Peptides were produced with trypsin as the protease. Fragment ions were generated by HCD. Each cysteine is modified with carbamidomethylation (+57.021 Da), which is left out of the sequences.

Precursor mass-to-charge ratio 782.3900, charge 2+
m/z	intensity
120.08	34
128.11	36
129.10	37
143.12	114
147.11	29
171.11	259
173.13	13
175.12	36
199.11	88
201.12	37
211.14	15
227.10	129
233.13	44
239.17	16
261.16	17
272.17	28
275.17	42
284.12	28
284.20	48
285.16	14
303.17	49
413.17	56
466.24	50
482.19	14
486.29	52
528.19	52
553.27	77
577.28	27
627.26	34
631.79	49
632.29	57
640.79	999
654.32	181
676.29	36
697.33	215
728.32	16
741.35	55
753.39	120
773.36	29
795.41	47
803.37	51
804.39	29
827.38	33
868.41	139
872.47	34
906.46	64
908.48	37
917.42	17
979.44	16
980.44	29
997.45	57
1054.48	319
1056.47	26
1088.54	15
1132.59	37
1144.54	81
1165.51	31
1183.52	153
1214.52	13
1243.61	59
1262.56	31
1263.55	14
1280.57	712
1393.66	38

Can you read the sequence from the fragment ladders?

The precursor sits at m/z 782.3900 with charge 2+, so the neutral mass is 1562.765 Da.

y ladder, starting at 19.018 for water plus a proton, read from the C-terminus:
y1 175.12: +156.10 = R
y(n) 466.24: +291.12 = possibly Q + Y
y(n) 553.27: +87.03 = S
y(n) 654.32: +101.05 = T
y(n) 753.39: +99.07 = V
y(n) 868.41: +115.02 = D
y(n) 997.45: +129.04 = maybe E
y(n) 1054.48: +57.03 = G
y(n) 1183.52: +129.04 = E
y(n) 1280.57: +97.05 = P
y(n) 1393.66: +113.09 = L/I
From the last y ion to the whole peptide (MH+): 170.11 = possibly A + V, or G + L/I

b series, read from the N-terminus, beginning at a proton (1.007):
b2 171.11: +170.10 = possibly A + V, or G + L/I
b3 284.20: +113.09 = L/I

From these steps alone: [gap 170.10]LPEG[gap 129.04]DVTS[gap 291.12]R. L is written for L/I.

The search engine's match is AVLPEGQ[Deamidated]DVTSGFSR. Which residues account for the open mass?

170.10 = AV (calculated 170.106)
129.04 = Q[Deamidated] (calculated 129.043)
291.12 = GFS (calculated 291.122)
Its calculated mass is 1562.758 Da, and the precursor gives 1562.765.

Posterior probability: 0.99
Peak identities:
| m/z | ion |
|---|---|
| 120.08 | immonium F |
| 143.12 | a2 |
| 171.11 | b2 |
| 173.13 | int(VT-CO) |
| 175.12 | y1 |
| 199.11 | int(PE-CO) |
| 201.12 | int(VT) |
| 211.14 | int(LP) |
| 227.10 | int(PE) |
| 284.12 | int(PEG) |
| 284.20 | b3 |
| 413.17 | int(PEGQ[Deamidated]) |
| 466.24 | y4 |
| 553.27 | y5 |
| 627.26 | int(PEGQ[Deamidated]DV) |
| 631.79 | y12-H2O²⁺ |
| 632.29 | y12-H2O²⁺+i |
| 640.79 | y12²⁺ |
| 654.32 | y6 |
| 697.33 | y13²⁺ |
| 753.39 | y7 |
| 868.41 | y8 |
| 979.44 | y9-H2O |
| 997.45 | y9 |
| 1054.48 | y10 |
| 1165.51 | y11-H2O |
| 1183.52 | y11 |
| 1262.56 | y12-H2O |
| 1263.55 | y12-NH3 |
| 1280.57 | y12 |
| 1393.66 | y13 |